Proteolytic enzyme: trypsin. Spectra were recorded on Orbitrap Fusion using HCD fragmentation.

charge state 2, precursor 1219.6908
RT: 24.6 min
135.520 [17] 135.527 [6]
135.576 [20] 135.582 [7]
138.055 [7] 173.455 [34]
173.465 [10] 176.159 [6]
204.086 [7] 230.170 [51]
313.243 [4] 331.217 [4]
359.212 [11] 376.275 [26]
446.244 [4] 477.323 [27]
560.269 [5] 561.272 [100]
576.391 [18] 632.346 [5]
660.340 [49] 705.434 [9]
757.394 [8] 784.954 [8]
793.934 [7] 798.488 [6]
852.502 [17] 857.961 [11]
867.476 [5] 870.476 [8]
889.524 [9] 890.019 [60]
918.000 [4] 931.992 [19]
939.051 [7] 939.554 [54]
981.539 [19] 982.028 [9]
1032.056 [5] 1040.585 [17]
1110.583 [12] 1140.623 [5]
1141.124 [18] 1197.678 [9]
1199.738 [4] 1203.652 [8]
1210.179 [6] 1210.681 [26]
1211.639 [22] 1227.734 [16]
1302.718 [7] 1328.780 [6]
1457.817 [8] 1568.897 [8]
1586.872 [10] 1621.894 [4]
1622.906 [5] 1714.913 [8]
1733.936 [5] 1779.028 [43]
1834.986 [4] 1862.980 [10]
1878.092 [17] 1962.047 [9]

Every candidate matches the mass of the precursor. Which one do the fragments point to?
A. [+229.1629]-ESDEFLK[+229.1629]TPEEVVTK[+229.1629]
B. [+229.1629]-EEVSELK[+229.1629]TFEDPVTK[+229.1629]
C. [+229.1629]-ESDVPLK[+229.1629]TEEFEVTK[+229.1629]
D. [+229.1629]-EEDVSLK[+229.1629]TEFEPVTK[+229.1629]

C - [+229.1629]-ESDVPLK[+229.1629]TEEFEVTK[+229.1629].

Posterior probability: 99%
Matched peaks: 230.170 [intact tag] | 331.217 [a1] | 359.212 [b1] | 376.275 [y1] | 446.244 [b2] | 477.323 [y2] | 561.272 [b3] | 576.391 [y3] | 632.346 [a4] | 660.340 [b4] | 705.434 [y4] | 757.394 [b5] | 784.954 [y9^2] | 793.934 [b10^2] | 798.488 [int(PLK[+229.1629]TE)] | 852.502 [y5] | 867.476 [b11^2] | 870.476 [b6] | 890.019 [y11^2] | 931.992 [b12^2] | 939.554 [y12^2] | 981.539 [y6] | 1032.056 [b14^2] | 1040.585 [y14^2] | 1110.583 [y7] | 1199.738 [a7] | 1210.681 [precursor-H2O^2] | 1211.639 [y8] | 1227.734 [b7] | 1328.780 [b8] | 1457.817 [b9] | 1568.897 [y9] | 1586.872 [b10] | 1733.936 [b11] | 1779.028 [y11] | 1834.986 [a12] | 1862.980 [b12] | 1878.092 [y12] | 1962.047 [b13]